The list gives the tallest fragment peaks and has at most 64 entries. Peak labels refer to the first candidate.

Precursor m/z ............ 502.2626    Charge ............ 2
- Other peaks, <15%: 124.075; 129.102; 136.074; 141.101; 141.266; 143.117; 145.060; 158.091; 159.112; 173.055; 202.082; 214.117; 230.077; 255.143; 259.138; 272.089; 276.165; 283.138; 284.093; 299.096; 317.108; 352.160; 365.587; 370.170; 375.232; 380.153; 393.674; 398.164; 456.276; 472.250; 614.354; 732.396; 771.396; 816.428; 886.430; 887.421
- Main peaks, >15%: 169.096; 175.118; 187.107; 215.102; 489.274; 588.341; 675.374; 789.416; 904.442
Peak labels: int GS = 145.060, y_1-NH3 = 158.091, int DG = 173.055, y_1 = 175.118, a_2 = 187.107, int GGS = 202.082, int VN = 214.117, b_2 = 215.102, int DGG = 230.077, y_2-NH3 = 259.138, y_2 = 276.165, int DGGS = 317.108, y_3 = 375.232, b_5-H2O = 398.164, y_4-NH3 = 472.250, y_4 = 489.274, y_5 = 588.341, y_6 = 675.374, y_7 = 732.396, y_8 = 789.416, y_9-H2O = 886.430, y_9-NH3 = 887.421, y_9 = 904.442
Putative peptide: VDGGSVNVTR
Probability: 99%
Alternative assignments: nothing close
Elemental formula: C40H70N14O16 | Error: +1.2 ppm | Backbone bonds with an ion: 9 of 9 | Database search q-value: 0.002

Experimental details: Proteolytic enzyme: trypsin. The spectra were recorded on Q Exactive. Fragment peaks have been charge-reduced to 1+ wherever their charge could be determined.